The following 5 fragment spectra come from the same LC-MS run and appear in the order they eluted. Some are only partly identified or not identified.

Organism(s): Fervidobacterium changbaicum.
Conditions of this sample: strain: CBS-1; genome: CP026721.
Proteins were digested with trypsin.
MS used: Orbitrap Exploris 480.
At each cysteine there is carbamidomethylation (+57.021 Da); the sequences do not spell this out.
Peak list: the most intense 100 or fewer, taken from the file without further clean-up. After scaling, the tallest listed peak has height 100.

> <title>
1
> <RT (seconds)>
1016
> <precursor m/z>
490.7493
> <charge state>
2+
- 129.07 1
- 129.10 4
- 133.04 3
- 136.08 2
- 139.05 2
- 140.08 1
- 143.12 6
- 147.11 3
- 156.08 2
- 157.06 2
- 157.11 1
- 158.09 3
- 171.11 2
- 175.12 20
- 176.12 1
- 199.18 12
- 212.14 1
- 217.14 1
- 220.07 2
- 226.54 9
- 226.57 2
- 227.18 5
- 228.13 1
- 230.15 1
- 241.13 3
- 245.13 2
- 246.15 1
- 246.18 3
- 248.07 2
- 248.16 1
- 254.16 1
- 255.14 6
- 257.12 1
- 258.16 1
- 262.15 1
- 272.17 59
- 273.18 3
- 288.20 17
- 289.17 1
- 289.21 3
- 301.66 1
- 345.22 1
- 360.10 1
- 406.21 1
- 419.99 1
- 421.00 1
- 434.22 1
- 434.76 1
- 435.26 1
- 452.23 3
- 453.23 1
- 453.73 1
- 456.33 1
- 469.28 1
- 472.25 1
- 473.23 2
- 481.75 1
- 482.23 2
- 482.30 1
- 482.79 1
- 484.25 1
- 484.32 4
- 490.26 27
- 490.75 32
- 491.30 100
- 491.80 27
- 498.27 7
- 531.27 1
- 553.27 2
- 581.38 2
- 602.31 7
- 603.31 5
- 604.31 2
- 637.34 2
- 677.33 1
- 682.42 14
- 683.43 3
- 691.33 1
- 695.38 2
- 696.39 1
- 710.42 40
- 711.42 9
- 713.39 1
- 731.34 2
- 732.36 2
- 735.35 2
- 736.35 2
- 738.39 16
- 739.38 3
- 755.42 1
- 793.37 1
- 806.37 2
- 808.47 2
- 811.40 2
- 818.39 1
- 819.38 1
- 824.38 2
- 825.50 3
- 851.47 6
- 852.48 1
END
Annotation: none
ID: no confident match
Measured neutral mass: 979.484 Da

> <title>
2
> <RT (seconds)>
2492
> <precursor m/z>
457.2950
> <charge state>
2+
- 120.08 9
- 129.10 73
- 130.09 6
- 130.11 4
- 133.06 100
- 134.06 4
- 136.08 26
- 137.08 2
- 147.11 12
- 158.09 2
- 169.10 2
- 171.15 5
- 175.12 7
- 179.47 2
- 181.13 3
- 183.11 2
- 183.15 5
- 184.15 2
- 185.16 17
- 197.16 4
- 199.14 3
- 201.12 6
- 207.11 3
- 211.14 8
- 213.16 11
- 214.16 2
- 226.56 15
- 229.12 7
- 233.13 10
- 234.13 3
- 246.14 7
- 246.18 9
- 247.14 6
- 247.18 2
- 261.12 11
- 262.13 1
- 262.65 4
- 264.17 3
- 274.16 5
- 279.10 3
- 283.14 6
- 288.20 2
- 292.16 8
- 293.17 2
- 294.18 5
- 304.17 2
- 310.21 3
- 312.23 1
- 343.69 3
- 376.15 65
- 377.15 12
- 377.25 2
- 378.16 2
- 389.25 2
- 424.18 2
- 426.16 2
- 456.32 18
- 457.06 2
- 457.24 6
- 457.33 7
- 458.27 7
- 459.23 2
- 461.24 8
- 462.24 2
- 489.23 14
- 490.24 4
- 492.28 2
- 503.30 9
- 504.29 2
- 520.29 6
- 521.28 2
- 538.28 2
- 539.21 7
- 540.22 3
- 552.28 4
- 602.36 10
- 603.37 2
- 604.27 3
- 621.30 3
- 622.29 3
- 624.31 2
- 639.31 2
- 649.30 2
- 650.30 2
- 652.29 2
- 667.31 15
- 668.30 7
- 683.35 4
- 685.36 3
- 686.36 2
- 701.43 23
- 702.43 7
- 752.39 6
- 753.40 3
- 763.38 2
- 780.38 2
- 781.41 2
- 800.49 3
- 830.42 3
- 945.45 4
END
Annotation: 147.11 is y1 +K | 602.36 is y5 | 701.43 is y6 +V | 800.49 is y7 +V | 213.16 is b2 +LV | 312.23 is b3 +V | 129.10 is y1-H2O | 130.09 is y1-NH3 | 264.17 is y4-H2O++ | 185.16 is a2 | 130.11 is y1-H2O isotope | 214.16 is b2 isotope | 603.37 is y5 isotope | 702.43 is y6 isotope
ID: LVVGREIK
Match confidence: 0.55
Measured neutral mass: 912.575 Da
Probable co-eluting peptide: LKGKDFYMTLR, charge 3, m/z 457.92; its peaks: 175.12 is y1 | 288.20 is y2 | 520.29 is y4 | 683.35 is y5 | 830.42 is y6 | 945.45 is y7

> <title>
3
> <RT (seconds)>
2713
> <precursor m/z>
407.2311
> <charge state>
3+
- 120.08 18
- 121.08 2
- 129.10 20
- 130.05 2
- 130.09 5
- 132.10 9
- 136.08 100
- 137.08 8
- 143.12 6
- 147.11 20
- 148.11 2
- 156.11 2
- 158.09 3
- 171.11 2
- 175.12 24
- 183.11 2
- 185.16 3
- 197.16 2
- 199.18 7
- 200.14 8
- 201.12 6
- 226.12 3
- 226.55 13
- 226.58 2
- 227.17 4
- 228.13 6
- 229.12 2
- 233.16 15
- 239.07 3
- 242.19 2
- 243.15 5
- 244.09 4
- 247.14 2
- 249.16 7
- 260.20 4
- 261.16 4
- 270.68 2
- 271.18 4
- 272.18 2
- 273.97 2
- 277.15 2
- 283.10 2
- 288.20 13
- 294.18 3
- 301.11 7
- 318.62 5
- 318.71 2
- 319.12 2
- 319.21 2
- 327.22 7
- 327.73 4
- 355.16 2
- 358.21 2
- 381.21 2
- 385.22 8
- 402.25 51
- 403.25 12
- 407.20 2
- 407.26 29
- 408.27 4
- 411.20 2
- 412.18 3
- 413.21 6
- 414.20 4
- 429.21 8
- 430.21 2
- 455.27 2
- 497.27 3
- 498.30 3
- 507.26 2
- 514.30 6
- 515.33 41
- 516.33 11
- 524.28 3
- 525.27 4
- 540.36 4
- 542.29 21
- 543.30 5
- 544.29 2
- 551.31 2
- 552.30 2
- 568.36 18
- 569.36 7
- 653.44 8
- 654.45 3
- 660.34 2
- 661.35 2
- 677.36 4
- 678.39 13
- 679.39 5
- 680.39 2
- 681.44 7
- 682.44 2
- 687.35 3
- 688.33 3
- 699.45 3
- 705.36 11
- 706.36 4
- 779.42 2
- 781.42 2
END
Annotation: none
ID: no peptide assigned
Measured neutral mass: 1218.671 Da

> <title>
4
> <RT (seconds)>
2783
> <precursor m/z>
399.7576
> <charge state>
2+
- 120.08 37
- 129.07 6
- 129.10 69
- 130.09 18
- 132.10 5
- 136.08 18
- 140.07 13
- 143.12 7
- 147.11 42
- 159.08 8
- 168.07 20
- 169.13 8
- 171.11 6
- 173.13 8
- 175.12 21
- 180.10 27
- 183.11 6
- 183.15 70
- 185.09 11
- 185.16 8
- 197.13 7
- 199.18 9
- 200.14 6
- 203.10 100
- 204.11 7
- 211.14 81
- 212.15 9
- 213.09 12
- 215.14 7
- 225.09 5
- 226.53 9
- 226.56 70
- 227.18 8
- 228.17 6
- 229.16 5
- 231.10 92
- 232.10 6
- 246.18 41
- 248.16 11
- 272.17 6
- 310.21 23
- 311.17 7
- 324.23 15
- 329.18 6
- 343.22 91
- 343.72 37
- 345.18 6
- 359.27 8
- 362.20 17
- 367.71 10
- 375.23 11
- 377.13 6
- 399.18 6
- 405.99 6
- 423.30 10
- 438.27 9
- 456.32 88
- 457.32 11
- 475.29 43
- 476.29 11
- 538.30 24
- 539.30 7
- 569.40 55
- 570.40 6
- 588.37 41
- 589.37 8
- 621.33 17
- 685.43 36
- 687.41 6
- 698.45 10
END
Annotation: 147.11 is y1 +K | 248.16 is y2 +T | 362.20 is y3 +N | 475.29 is y4 +L | 588.37 is y5 +I | 343.22 is y6++ +P | 211.14 is b2 +LP | 324.23 is b3 +I | 129.10 is y1-H2O | 130.09 is y1-NH3 | 345.18 is y3-NH3 | 183.15 is a2 | 311.17 is internal-LNT-H2O | 329.18 is internal-LNT | 438.27 is internal-PILN | 212.15 is b2 isotope | 343.72 is y6++ isotope | 476.29 is y4 isotope | 589.37 is y5 isotope
ID: LPILNTK
Match confidence: 0.98
Formula: C37H67N9O10; Calculated monoisotopic mass: 797.5011 Da; Explained intensity: 38%; Bond coverage: 6 of 6; Taxon: Fervidobacterium changbaicum; Measured neutral mass: 797.501 Da

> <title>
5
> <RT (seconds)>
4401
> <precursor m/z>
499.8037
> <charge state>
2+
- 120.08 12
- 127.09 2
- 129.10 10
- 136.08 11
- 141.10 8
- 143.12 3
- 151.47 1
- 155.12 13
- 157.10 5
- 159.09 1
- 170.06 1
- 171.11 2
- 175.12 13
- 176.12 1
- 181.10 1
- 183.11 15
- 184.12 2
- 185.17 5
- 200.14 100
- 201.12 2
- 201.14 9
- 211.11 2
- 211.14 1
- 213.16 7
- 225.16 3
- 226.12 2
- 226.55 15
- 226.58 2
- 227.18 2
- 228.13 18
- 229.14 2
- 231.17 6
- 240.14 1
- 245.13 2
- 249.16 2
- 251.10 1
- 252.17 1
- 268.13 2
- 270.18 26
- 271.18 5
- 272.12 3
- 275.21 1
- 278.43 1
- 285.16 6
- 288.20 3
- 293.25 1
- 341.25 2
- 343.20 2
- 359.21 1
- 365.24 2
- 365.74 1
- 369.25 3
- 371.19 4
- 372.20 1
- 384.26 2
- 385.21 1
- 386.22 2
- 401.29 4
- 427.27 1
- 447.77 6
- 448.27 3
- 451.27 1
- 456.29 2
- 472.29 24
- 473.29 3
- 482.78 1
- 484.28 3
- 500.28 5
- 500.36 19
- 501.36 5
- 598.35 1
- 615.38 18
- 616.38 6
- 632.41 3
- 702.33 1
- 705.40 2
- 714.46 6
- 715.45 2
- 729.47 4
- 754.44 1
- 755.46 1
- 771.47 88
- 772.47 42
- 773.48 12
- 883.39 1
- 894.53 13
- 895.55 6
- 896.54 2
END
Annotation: 175.12 is y1 +R | 288.20 is y2 +L | 401.29 is y3 +L | 615.38 is y5 +DV | 714.46 is y6 +V | 771.47 is y7 +G | 228.13 is b2 +NI | 285.16 is b3 +G | 271.18 is y2-NH3 | 384.26 is y3-NH3 | 598.35 is y5-NH3 | 754.44 is y7-NH3 | 211.11 is b2-NH3 | 268.13 is b3-NH3 | 200.14 is a2 | 129.10 is internal-GV-CO | 143.12 is internal-IG-CO | 157.10 is internal-GV | 171.11 is internal-IG | 185.17 is internal-VL-CO | 213.16 is internal-VL | 227.18 is internal-LL | 270.18 is internal-IGV | 272.12 is internal-GVD | 371.19 is internal-GVDV | 385.21 is internal-IGVD | 176.12 is y1 isotope | 201.14 is a2 isotope | 229.14 is b2 isotope | 616.38 is y5 isotope | 772.47 is y7 isotope | 773.48 is y7 2nd isotope
ID: NIGVDVLLR
Match confidence: 0.95
Formula: C44H79N13O13; Calculated monoisotopic mass: 997.5920 Da; Explained intensity: 64%; Bond coverage: 6 of 8; Taxon: Fervidobacterium changbaicum; Measured neutral mass: 997.593 Da